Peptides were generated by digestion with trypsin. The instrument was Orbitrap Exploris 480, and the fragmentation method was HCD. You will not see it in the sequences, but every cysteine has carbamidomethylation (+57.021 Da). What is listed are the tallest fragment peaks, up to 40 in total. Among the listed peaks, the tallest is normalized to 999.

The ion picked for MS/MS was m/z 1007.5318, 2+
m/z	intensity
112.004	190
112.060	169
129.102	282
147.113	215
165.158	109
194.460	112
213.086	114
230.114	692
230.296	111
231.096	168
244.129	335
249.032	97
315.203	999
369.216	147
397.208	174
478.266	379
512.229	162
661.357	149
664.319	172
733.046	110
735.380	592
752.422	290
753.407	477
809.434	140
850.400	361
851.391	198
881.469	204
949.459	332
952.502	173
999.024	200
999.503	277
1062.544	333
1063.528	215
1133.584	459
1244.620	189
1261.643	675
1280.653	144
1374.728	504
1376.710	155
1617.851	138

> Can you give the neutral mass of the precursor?
The value is 2013.049 Da, the product of (m/z − 1.00728) and 2.

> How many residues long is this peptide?
Its length is 19 residues.

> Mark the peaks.
147.113 (y1) | 315.203 (y3) | 478.266 (y4) | 664.319 (y6) | 735.380 (y7) | 850.400 (y8) | 949.459 (y9) | 1062.544 (y10) | 1133.584 (y11) | 1261.643 (y12) | 1374.728 (y13) | 1617.851 (y15) | 809.434 (y15 2+) | 397.208 (b4) | 512.229 (b5) | 753.407 (b7) | 881.469 (b8) | 952.502 (b9) | 129.102 (y1-H2O) | 1244.620 (y12-NH3) | 369.216 (a4) | 999.024 (prec-NH3 2+) | 244.129 (int DK)

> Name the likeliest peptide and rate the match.
[Gln->pyro-Glu]-QSVVDKIQALVDAGEYPAK (very strong, 99%)

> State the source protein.
Nucleotidyltransferase family protein (BT_3808, Q8A159, Bacteroides thetaiotaomicron), residues 283 to 301 (not unique: other genes encoding it, 6).

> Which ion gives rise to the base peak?
The annotation at m/z 315.203 is y3, which stands for the last 3 residues (PAK), charge 1+.

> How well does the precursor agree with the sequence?
The m/z calculates to 1007.5282, so the error is +3.6 ppm.

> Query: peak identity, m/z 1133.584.
The ion y11 accounts for m/z 1133.584: the last 11 residues (ALVDAGEYPAK), charge 1+.